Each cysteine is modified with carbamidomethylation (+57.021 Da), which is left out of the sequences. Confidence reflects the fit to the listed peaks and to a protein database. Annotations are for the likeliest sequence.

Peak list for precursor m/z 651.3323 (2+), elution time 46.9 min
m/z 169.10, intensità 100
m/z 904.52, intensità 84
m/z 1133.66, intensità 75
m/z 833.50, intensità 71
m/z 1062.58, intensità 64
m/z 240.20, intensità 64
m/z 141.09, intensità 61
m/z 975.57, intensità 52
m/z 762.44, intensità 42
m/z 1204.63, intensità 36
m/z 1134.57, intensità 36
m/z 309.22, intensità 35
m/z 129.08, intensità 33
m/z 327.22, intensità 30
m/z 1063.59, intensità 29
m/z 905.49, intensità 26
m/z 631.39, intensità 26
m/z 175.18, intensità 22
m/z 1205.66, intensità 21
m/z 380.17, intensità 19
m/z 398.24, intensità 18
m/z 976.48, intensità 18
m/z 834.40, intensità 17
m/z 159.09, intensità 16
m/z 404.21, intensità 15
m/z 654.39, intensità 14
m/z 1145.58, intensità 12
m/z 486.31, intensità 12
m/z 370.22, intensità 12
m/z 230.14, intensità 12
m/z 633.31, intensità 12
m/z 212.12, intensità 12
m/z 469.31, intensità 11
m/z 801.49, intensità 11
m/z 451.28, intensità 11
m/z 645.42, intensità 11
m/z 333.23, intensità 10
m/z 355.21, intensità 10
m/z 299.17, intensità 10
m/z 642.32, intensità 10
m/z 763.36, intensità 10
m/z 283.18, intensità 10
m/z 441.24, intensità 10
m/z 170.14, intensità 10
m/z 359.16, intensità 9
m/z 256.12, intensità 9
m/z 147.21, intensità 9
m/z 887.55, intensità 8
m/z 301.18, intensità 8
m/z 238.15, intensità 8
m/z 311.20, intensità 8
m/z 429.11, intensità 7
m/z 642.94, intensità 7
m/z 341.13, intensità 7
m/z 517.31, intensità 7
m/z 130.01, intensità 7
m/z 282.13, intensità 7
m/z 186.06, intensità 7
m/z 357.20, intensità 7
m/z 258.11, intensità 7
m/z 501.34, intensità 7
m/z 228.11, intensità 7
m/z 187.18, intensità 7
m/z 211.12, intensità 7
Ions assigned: a2 at 141.09; b2 at 169.10; y1 at 175.18; a3 at 212.12; y2-H2O at 228.11; b3 at 240.20; a4 at 299.17; b4-H2O at 309.22; b4 at 327.22; y3 at 333.23; a5 at 370.22; b5-H2O at 380.17; b5 at 398.24; y4 at 404.21; a6 at 441.24; b6-H2O at 451.28; b6 at 469.31; y5 at 517.31; y6 at 631.39; precursor-H2O²⁺ at 642.32; y7 at 762.44; y7 M+1 at 763.36; y8 at 833.50; y8 M+1 at 834.40; y9-NH3 at 887.55; y9 at 904.52; y9 M+1 at 905.49; y10 at 975.57; y10 M+1 at 976.48; y11 at 1062.58; y11 M+1 at 1063.59; y12 at 1133.66; y12 M+1 at 1134.57; y13 at 1204.63; y13 M+1 at 1205.66
Putative peptide: PAASAAAMNLASAR
Assignment confidence: almost certain, 99%
Alternatives: none in contention
Molecular formula: C53H92N18O18S | Intensity explained: 79% | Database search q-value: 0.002 | Protein: Serine/arginine repetitive matrix protein 2 (Srrm2, Q8BTI8) | Location: 2185-2198 | Organism: Mus musculus | Measured neutral mass: 1300.650 Da | Stretches of unproven order: S12-A13

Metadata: Species: Mus musculus. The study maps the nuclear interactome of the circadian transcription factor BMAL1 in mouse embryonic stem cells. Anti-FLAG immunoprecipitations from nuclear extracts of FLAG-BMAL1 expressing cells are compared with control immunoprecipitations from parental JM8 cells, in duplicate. The sample: strain: embryonic stem cells; material: nuclear extract; genotype: FLAG-BMAL1 expressing; treatment: anti-FLAG immunoprecipitation; extract: anti-FLAG pull-down, on-bead tryptic digest. For digestion, trypsin was used. Precursors were fragmented using HCD; instrument: LTQ Orbitrap. Expect fragment mass errors of up to 0.5 m/z.